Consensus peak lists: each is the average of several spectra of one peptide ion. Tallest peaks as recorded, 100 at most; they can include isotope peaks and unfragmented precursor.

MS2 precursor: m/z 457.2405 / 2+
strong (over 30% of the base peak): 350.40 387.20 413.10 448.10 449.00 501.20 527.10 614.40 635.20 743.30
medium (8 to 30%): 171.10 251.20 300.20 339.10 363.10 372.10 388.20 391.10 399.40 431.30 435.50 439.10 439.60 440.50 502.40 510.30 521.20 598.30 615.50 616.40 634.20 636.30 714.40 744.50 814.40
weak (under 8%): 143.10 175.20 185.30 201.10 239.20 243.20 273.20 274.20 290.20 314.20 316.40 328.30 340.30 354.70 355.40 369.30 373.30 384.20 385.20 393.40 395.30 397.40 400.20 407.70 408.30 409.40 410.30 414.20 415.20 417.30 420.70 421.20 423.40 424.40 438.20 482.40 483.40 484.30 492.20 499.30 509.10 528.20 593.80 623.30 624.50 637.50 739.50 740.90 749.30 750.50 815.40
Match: VAELNPDR - confident
Chemical formula: C38H64N12O14 | Monoisotopic mass: 912.4665 Da | Cleavages seen: 7 of 7 | From protein: Oxygen-independent coproporphyrinogen III oxidase (hemN, P32131) | Protein's organism: Escherichia coli
Identified fragments: 175.20 (y1) | 290.20 (y2) | 387.20 (y3) | 501.20 (y4) | 251.20 (y4^2+) | 614.40 (y5) | 743.30 (y6) | 372.10 (y6^2+) | 814.40 (y7) | 171.10 (b2) | 300.20 (b3) | 413.10 (b4) | 527.10 (b5) | 739.50 (b7) | 395.30 (b4-H2O) | 510.30 (b5-NH3) | 143.10 (a2) | 448.10 (prec-H2O^2+) | 388.20 (y3 M+1) | 414.20 (b4 M+1) | 502.40 (y4 M+1) | 528.20 (b5 M+1) | 615.50 (y5 M+1) | 815.40 (y7 M+1)

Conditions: The sample was sourced from Escherichia coli. Fragmentation | CID. Expect fragment mass errors of up to 0.5 m/z.